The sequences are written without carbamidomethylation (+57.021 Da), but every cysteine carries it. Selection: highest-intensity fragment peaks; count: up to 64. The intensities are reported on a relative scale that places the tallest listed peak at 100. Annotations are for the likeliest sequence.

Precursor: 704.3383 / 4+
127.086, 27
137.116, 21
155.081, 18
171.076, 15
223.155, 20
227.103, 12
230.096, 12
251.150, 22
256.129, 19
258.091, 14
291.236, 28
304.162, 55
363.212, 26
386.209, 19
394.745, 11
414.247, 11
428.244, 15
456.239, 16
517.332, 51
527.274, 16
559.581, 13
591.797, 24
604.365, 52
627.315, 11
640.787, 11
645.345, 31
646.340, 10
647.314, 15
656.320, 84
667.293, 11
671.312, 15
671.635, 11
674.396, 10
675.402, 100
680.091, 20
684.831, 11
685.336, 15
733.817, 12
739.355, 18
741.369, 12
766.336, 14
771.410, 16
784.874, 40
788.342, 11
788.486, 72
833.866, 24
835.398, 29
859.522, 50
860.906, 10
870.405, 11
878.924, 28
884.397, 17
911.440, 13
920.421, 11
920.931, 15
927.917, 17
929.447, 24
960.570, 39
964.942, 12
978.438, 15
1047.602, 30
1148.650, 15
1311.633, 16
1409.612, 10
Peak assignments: 291.236: y2 +K[Label:13C(6)15N(2)]K[Label:13C(6)15N(2)]; 517.332: y4 +PE; 604.365: y5 +S; 675.402: y6 +A; 788.486: y7 +I; 394.745: y7^2+; 859.522: y8 +A; 960.570: y9 +T; 1047.602: y10 +S; 1148.650: y11 +T; 251.150: b2 +HI; 645.345: b5 +K[Label:13C(6)15N(2)]EE; 428.244: b7^2+ +PL; 640.787: b10^2+ +S[Phospho]EE; 1409.612: b11 +E; 137.116: y1-18; 527.274: b9-98^2+; 591.797: b10-98^2+; 1311.633: b11-98; 656.320: b11-98^2+; 964.942: b17-98^2+; 223.155: a2; 227.103: internal EP; 230.096: internal PC-28; 256.129: internal ASP; 258.091: internal PC; 363.212: internal PEK[Label:13C(6)15N(2)]; 646.340: b5 13C
ID: HIK[Label:13C(6)15N(2)]EEPLS[Phospho]EEEPCTSTAIASPEK[Label:13C(6)15N(2)]K[Label:13C(6)15N(2)], 0.99
Formula: C97[13C]18H189N24[15N]6O46PS; Calculated monoisotopic mass: 2813.3257 Da; Mass error: -0.6 ppm; Explained intensity: 57%; Cleavages seen: 14 of 23; Taxon: Homo sapiens; Precursor neutral mass: 2813.324 Da; Residues the ladder does not order: H1-I2, K3-E5, P6-L7, S8-E10, P12-C13, P21-E22

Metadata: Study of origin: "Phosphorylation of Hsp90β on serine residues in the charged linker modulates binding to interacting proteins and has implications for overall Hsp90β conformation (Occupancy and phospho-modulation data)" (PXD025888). Sampled organism(s): Homo sapiens. What were the spectra measured on? Orbitrap Fusion.